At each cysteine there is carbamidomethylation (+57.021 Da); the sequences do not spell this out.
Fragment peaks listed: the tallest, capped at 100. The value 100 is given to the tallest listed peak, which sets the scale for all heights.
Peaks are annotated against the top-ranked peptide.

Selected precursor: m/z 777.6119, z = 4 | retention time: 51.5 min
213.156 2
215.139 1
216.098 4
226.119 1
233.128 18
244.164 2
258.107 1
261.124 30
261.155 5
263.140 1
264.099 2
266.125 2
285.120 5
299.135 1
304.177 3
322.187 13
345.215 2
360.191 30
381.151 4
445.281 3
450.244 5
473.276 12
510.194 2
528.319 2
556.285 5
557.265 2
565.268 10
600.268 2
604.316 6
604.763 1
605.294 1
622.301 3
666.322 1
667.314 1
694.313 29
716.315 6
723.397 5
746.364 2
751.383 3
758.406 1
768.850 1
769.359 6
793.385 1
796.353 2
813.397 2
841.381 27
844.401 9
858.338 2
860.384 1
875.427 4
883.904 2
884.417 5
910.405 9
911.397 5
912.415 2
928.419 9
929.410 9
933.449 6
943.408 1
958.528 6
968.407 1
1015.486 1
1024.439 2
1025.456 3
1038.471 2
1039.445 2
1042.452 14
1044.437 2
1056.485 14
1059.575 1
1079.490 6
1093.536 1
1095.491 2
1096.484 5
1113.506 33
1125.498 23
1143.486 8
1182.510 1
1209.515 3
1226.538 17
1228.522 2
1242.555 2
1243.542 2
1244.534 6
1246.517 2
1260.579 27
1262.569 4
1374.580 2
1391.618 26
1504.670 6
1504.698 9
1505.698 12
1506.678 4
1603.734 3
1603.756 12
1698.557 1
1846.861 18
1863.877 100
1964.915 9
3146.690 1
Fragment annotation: 261.155 [y2 +NK], 556.285 [y5 +GHT], 716.315 [y6 +C], 844.401 [y7 +K], 1056.485 [y9 +PD], 1113.506 [y10 +G], 557.265 [y10(2+)], 1260.579 [y11 +F], 1391.618 [y12 +M], 1504.698 [y13 +I], 1603.756 [y14 +V], 883.904 [y15(2+) +Y], 1863.877 [y16 +P], 1964.915 [y17 +T], 929.410 [y24(3+)], 322.187 [b3 +ALH], 450.244 [b4 +Q], 565.268 [b5 +D], 694.313 [b6 +E], 841.381 [b7 +F], 928.419 [b8 +S], 1042.452 [b9 +N], 1143.486 [b10 +T], 1244.534 [b11 +T], 1504.670 [b13 +PY], 1603.734 [b14 +V], 1038.471 [y9-18], 1039.445 [y9-17], 1095.491 [y10-18], 1096.484 [y10-17], 1242.555 [y11-18], 1243.542 [y11-17], 1374.580 [y12-17], 793.385 [y14-18(2+)], 1846.861 [y16-17], 304.177 [b3-18], 910.405 [b8-18], 911.397 [b8-17], 1024.439 [b9-18], 1125.498 [b10-18], 1226.538 [b11-18], 666.322 [a6], 216.098 [int. NT], 233.128 [int. PY-28], 261.124 [int. PY], 263.140 [int. YV], 266.125 [int. HQ], 360.191 [int. PYV], 381.151 [int. HQD], 473.276 [int. PYVI], 510.194 [int. HQDE], 604.316 [int. PYVIM], 751.383 [int. PYVIMF], 1505.698 [y13 M+1]
Leading candidate: ALHQDEFSNTTPYVIMFGPDKCGHTNK [0.99]
Precursor mass error: -3.0 ppm
Share of listed intensity explained: 85%
Cleavages seen: 20 of 26
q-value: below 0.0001
Precursor neutral mass: 3106.418 Da

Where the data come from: organism=Sordaria macrospora. Sample conditions: strain: R19027 (wild type); genotype: wild type; genome: PRJNA391581; material: mycelium; time: 7 days; medium: BMM liquid medium; method: trypsin digestion, pH 8. The protease here was trypsin.